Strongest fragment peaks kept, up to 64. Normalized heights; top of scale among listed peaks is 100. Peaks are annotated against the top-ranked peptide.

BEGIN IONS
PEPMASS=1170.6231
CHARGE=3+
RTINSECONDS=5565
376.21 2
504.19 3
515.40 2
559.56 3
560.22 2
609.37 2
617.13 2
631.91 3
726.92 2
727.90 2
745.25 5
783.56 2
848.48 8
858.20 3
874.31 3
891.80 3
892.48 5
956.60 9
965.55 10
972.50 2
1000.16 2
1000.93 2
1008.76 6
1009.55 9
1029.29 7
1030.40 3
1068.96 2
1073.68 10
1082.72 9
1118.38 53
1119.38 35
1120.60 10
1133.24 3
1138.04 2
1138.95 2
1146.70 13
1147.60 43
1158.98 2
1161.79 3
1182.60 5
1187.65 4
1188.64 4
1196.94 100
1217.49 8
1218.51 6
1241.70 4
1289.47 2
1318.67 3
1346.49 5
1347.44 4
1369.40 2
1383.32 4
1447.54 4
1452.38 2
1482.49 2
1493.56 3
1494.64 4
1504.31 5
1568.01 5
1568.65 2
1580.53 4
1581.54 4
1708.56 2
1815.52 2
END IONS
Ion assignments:
mz,ion
504.19,y2 +QK[TMT6plex]
617.13,y3 +I
745.25,y4 +Q
874.31,y5 +E
1118.38,y7 +PF
559.56,y7^2
1217.49,y8 +V
1346.49,y9 +E
1493.56,y10 +F
1580.53,y11 +S
848.48,b10^2
891.80,b11^2 +S
965.55,b12^2 +F
1008.76,b13^2 +S
1082.72,b14^2 +F
1146.70,b15^2 +E
1196.94,b16^2 +V
1318.67,b18^2 +PF
1447.54,b20^2 +EQ
1494.64,b21-H2O^2
956.60,b12-H2O^2 or b12-NH3^2
1073.68,b14-H2O^2 or b14-NH3^2
1119.38,y7 M+1
1218.51,y8 M+1
1347.44,y9 M+1
1581.54,y11 M+1
Candidate: [TMT6plex]-K[TMT6plex]NTLNPYYNESFSFEVPFEQIQK[TMT6plex]
Chance of being right: 99%
Runners-up: none
Modified residues: a TMT 6/10/11-plex tag on the N-terminus, a TMT 6/10/11-plex tag on K1 and a TMT 6/10/11-plex tag on K23; Molecular formula: C155[13C]12H248N33[15N]3O46; Calculated monoisotopic mass: 3508.8487 Da; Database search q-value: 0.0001; Protein: Synaptotagmin-1 (Syt1, P46096); Position in protein: 332-354; Protein's organism: Mus musculus; Residues whose order the peaks leave open: K1-E10, P17-F18, Q22-K23

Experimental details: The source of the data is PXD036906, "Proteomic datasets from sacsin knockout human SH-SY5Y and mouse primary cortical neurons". Species of origin: Mus musculus. Digestion enzyme: trypsin. Acquired with CID fragmentation. Fragments were measured at unit resolution, so match them within 0.5 m/z.